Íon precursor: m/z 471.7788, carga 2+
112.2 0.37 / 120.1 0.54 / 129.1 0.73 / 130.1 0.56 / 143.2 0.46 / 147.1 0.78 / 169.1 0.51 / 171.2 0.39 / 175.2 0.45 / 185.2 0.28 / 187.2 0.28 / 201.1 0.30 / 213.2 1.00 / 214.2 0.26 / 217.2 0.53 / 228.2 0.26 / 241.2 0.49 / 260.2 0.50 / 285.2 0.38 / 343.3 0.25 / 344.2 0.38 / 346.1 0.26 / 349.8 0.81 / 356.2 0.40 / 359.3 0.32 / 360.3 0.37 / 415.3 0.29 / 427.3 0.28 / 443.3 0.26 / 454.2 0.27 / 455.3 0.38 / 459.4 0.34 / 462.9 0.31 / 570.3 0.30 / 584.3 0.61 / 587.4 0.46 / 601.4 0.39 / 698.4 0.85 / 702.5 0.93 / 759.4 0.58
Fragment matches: [(147.1, "y1 +K"), (260.2, "y2 +L"), (359.3, "y3 +V"), (587.4, "y5 +VE"), (702.5, "y6 +D"), (241.2, "b2 +[Delta:H(2)C(2)]-IT"), (356.2, "b3 +D"), (455.3, "b4 +V"), (584.3, "b5 +E"), (129.1, "y1-H2O"), (570.3, "y5-NH3"), (112.2, "a1"), (213.2, "a2"), (427.3, "a4"), (462.9, "precursor-H2O 2+")]
Best candidate: [Delta:H(2)C(2)]-ITDVEVLK - 0.85
PTMs: an acetaldehyde adduct on the N-terminus
Theoretical neutral mass: 941.5433 Da
Precursor error: -0.3 ppm
Matched intensity: 43%
Cleavages seen: 6 of 7
Order not shown by the fragments: I1-T2

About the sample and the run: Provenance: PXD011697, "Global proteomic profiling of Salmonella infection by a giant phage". Organism: Salmonella phage SPN3US. Conditions of this sample: material: cells; medium: M9CA medium with glucose. Cleaved with trypsin. What were the spectra measured on? Orbitrap Fusion Lumos. Fragment tolerance: 0.5 m/z.